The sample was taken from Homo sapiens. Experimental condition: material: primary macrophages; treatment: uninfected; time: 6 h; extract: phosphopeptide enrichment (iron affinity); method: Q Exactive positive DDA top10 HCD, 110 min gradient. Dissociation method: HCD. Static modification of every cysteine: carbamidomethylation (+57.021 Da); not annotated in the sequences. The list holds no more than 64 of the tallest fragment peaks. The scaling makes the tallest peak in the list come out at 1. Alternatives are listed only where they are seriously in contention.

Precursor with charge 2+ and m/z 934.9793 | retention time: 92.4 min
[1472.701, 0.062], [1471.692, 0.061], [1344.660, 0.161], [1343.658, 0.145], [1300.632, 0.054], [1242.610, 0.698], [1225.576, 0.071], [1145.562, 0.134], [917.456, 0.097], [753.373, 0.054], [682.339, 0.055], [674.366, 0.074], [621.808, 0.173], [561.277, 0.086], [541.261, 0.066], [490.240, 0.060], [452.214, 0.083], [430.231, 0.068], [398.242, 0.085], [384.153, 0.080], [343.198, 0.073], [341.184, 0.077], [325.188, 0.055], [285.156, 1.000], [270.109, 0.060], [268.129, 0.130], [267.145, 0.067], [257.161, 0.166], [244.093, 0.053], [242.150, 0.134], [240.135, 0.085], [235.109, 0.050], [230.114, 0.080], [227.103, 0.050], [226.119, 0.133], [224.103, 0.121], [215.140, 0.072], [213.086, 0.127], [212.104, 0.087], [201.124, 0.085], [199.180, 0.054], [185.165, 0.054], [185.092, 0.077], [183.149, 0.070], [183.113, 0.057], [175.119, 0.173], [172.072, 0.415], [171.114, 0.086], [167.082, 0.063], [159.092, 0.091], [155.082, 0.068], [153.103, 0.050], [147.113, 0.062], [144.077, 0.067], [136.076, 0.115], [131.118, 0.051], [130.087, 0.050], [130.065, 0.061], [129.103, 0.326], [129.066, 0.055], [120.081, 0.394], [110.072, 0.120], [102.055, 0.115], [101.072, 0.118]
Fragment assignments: 175.12 is y1 +R | 490.24 is y3 +WE | 561.28 is y4 +A | 674.37 is y5 +L | 917.46 is y7 +GW | 1145.56 is y9 +PM | 1242.61 is y10 +P | 621.81 is y10^2 | 1343.66 is y11 +T | 172.07 is b2 +NG | 285.16 is b3 +L | 398.24 is b4 +L | 1225.58 is y10-NH3 | 267.15 is b3-H2O | 268.13 is b3-NH3 | 144.08 is a2 | 257.16 is a3 | 171.11 is GL internal | 212.10 is QT-H2O internal | 230.11 is QT internal | 242.15 is LQ internal | 325.19 is LQT-H2O internal | 343.20 is LQT internal | 682.34 is PPMGWL internal | 101.07 is immonium Q | 102.06 is immonium E | 159.09 is immonium W | 1344.66 is y11 13C
Likeliest peptide: NGLLQTPPMGWLAWER
Probability correct: 0.99
Mods: none | Formula: C86H129N23O22S | Theoretical neutral mass: 1867.9403 Da | Precursor mass error: +2.0 ppm | Cleavages seen: 11 of 15 | Protein: Alpha-N-acetylgalactosaminidase (NAGA, P17050) | Protein's organism: Homo sapiens | Stretches of unproven order: N1-G2, P8-M9, G10-W11, W14-E15